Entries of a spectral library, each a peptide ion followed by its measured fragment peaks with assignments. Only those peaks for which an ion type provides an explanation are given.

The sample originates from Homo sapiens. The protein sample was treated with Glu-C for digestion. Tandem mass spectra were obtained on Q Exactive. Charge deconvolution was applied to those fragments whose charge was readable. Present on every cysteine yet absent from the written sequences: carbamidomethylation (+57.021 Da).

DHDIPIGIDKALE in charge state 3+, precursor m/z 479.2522
102.0555 3 Imm-E
110.0716 4 Imm-H
130.0500 6 y1-H2O
143.1178 19 internal IG-CO
148.0604 17 y1
157.1335 3 internal AL-CO
171.1124 5 internal IG
185.1283 3 internal AL
225.0979 2 a2
244.1290 21 internal DK
253.0930 19 b2
261.1446 3 y2
286.1391 3 internal GID
289.6313 3 b5^2
313.2233 1 internal KAL
315.1661 9 internal DKA
350.1091 10 b3-H2O
357.2129 2 internal IDK
366.1769 2 internal HDI
368.1199 61 b3
414.2347 6 internal GIDK
428.2501 11 internal IDKA
453.2094 15 a4
460.2759 6 y4
463.1938 6 b4-H2O
481.2038 100 b4
550.2617 2 a5
557.2925 2 y5-H2O
575.3038 23 y5
578.2563 29 b5
688.3884 3 y6
745.4089 20 y7
748.3613 4 b7
Assignment confidence: confident